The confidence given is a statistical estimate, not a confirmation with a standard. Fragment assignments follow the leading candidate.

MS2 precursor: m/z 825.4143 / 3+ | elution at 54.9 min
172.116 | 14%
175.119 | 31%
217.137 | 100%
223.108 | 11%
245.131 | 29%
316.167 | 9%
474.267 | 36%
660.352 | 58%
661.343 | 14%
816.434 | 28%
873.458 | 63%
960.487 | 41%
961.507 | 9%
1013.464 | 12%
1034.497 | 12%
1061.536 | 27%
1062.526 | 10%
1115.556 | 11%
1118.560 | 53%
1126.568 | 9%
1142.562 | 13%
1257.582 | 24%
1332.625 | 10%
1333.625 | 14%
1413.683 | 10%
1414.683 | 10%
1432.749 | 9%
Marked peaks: 175.119 -> y1, 217.137 -> a2, 245.131 -> b2, 316.167 -> b3, 474.267 -> y4, 660.352 -> y5, 816.434 -> y7, 873.458 -> y8, 960.487 -> y9, 1061.536 -> y10, 1115.556 -> y21++, 1118.560 -> y11, 1142.562 -> b10, 1257.582 -> b11, 1413.683 -> b13, 1414.683 -> y14-NH3
Candidate: MLAEQGIHYVDVGTSGGVWGLER, probability 0.90
PTMs: none; Mass error: +6.1 ppm; Share of listed intensity explained: 81%; Cleavages seen: 12 of 22; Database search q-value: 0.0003

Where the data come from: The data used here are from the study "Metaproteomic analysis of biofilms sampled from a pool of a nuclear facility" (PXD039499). Experimental condition: organism: biofilm bacterial community (Sphingomonas, Caulobacter, Acidovorax); material: biofilm scraped from pool wall; setting: storage pool for radioactive materials in a nuclear facility. Proteins were cut into peptides with trypsin. Tandem mass spectra were obtained on Q Exactive HF.